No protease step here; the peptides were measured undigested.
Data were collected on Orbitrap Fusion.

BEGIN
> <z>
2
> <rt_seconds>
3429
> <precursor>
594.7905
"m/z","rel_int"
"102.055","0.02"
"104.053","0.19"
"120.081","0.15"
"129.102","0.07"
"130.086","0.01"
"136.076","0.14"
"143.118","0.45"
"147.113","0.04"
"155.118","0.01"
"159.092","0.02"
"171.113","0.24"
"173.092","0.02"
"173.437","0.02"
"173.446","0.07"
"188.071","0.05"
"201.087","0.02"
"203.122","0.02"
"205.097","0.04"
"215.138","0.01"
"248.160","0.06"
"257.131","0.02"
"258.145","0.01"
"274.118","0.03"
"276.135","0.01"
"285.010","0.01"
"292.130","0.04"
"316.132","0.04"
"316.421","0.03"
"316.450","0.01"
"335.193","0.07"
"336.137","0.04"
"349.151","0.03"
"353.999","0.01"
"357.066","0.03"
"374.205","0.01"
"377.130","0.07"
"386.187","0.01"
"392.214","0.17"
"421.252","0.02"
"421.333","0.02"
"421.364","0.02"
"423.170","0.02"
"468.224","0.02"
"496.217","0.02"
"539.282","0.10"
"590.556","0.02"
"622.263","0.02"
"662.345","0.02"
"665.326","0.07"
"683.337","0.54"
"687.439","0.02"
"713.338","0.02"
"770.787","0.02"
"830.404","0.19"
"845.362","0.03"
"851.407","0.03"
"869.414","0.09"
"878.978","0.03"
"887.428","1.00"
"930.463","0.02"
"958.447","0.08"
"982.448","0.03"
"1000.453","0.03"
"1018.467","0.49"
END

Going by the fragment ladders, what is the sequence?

For precursor m/z 594.7905 and charge 2+: neutral mass 1187.566 Da.

y fragments, read from the C-terminus, starting with one water and one proton (19.018):
y1 147.113: +128.095 = K
y2 248.160: +101.047 = T
y3 335.193: +87.033 = S
y4 392.214: +57.021 = G
y5 539.282: +147.068 = F
y7 683.337: +144.055 = a mass that would fit G + S
y8 830.404: +147.067 = F
y9 887.428: +57.024 = G
y10 1018.467: +131.039 = M
Delta mass, final y ion to intact peptide (MH+): 170.11 = a mass that would fit A + V, or G + L/I

Sequence with mass gaps: <170.11>MGF<144.055>FGSTK.

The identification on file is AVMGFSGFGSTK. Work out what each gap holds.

AV accounts for the 170.11 gap (calc. 170.106).
SG accounts for the 144.055 gap (calc. 144.053).
Whole peptide: calculated 1187.564 Da, measured 1187.566.

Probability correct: 99%
Fragment assignments: [(147.113, "y1"), (248.160, "y2"), (335.193, "y3"), (392.214, "y4"), (539.282, "y5"), (683.337, "y7"), (830.404, "y8"), (887.428, "y9"), (1018.467, "y10"), (171.113, "b2"), (129.102, "y1-H2O"), (130.086, "y1-NH3"), (374.205, "y4-H2O"), (665.326, "y7-H2O"), (869.414, "y9-H2O"), (1000.453, "y10-H2O"), (143.118, "a2"), (205.097, "internal-GF"), (274.118, "internal-GFS-H2O"), (292.130, "internal-GFS"), (336.137, "internal-MGF"), (349.151, "internal-GFSG"), (423.170, "internal-MGFS"), (104.053, "imm M"), (120.081, "imm F")]